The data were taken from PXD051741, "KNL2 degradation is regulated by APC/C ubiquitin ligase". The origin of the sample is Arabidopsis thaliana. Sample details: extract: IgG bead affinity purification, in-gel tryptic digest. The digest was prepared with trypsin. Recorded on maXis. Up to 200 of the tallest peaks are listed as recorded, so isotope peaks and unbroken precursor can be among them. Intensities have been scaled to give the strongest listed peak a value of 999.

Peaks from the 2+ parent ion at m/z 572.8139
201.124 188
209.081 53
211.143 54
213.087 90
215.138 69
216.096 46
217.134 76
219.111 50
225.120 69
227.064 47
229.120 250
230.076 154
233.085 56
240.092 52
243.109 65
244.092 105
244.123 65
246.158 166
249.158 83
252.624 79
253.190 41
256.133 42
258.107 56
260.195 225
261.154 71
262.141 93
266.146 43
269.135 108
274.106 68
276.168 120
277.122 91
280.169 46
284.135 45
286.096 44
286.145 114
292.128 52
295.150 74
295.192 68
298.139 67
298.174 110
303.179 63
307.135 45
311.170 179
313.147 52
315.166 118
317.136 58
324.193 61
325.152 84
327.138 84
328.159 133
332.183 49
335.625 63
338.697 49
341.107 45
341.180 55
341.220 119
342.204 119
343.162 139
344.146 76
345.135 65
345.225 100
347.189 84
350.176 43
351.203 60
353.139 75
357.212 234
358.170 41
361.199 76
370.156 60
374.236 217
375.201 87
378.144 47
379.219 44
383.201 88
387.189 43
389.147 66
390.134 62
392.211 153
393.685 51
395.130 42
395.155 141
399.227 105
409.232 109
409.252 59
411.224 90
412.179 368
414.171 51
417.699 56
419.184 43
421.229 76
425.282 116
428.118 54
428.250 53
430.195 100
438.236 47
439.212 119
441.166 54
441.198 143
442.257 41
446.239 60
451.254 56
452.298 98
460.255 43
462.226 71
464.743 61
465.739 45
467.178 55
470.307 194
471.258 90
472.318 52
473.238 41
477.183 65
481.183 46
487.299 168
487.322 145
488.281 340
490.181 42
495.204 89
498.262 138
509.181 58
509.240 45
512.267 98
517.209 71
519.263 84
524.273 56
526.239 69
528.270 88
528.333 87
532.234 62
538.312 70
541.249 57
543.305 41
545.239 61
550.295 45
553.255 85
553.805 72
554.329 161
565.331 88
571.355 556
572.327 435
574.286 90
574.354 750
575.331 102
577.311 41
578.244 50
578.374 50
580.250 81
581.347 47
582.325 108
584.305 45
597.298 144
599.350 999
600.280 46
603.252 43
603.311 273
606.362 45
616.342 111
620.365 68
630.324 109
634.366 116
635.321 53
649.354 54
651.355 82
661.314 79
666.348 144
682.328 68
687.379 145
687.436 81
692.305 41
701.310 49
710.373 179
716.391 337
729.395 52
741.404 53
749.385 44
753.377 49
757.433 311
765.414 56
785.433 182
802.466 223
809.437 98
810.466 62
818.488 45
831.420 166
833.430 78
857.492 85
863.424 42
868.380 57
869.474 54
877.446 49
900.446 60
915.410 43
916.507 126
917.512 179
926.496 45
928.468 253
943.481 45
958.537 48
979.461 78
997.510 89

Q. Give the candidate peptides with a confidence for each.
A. DINDISLNLK
Confidence: very high

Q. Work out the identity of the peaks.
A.
y2	260.195
y3	374.236
y4	487.322
y6	687.436
y7	802.466
y8	916.507
b2	229.120
b3	343.162
y3-NH3	357.212
y7-NH3	785.433
b3-H2O	325.152
b4-NH3	441.166
b5-H2O	553.255
b7-H2O	753.377
a2	201.124
a3	315.166

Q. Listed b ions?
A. b2 and b3.

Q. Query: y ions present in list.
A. y2, y3, y4, y6, y7 and y8.

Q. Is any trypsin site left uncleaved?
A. No missed sites.

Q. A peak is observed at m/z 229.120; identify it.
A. You are looking at b2 at m/z 229.120, which corresponds to the first 2 residues (DI), charge 1+.